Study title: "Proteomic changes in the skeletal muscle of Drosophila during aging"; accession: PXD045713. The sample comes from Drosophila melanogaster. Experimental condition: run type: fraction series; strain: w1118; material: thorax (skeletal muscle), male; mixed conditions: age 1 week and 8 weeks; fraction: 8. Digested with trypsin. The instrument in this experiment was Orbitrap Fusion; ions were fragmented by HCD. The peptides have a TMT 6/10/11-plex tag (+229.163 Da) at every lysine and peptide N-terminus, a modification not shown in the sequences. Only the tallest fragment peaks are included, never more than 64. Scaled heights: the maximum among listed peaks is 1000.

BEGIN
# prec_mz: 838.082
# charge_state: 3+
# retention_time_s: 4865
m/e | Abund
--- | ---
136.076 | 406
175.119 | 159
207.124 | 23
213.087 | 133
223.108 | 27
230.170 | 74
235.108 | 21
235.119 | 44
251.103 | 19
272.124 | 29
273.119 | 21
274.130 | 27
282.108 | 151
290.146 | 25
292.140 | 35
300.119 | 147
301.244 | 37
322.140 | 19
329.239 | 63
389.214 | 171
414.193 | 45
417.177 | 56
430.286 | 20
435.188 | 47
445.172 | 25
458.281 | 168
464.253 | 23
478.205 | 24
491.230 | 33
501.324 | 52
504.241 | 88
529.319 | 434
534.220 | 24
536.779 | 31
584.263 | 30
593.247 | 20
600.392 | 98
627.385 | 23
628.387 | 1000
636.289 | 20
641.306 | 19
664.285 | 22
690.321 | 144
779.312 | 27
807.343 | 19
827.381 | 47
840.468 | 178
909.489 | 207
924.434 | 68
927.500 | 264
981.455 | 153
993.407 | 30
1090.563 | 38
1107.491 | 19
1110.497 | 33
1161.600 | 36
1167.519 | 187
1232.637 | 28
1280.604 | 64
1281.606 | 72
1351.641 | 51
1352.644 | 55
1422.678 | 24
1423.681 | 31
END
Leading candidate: VEAVPDSYAALGEGPHWDVDR (99%)
PTMs: only the fixed ones
Elemental formula: C109[13C]4H167N28[15N]O36
Monoisotopic mass: 2511.2233 Da
Matched intensity: 92%
Bond coverage: 19 of 20
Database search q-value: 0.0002
Source protein: Regucalcin (smp-30, H8F4T3)
Precursor neutral mass: 2511.224 Da
Order taken from the database: P5-D6
Assignments: 175.119 (y1) | 290.146 (y2) | 389.214 (y3) | 504.241 (y4) | 690.321 (y5) | 827.381 (y6) | 414.193 (y6^2+) | 924.434 (y7) | 981.455 (y8) | 491.230 (y8^2+) | 1110.497 (y9) | 1167.519 (y10) | 584.263 (y10^2+) | 1280.604 (y11) | 1351.641 (y12) | 1422.678 (y13) | 329.239 (b1) | 458.281 (b2) | 529.319 (b3) | 628.387 (b4) | 840.468 (b6) | 927.500 (b7) | 1090.563 (b8) | 1161.600 (b9) | 1232.637 (b10) | 273.119 (y2-17) | 909.489 (b7-18) | 301.244 (a1) | 430.286 (a2) | 501.324 (a3) | 600.392 (a4) | 207.124 (int. PH-28) | 213.087 (int. PD) | 223.108 (int. SY-28) | 235.108 (int. YA) | 235.119 (int. PH) | 251.103 (int. SY) | 282.108 (int. PDS-18) | 292.140 (int. GPH) | 300.119 (int. PDS) | 322.140 (int. SYA) | 534.220 (int. PDSYA) | 136.076 (Y immonium) | 230.170 (whole tag) | 1281.606 (y11 isotope) | 1352.644 (y12 isotope) | 1423.681 (y13 isotope)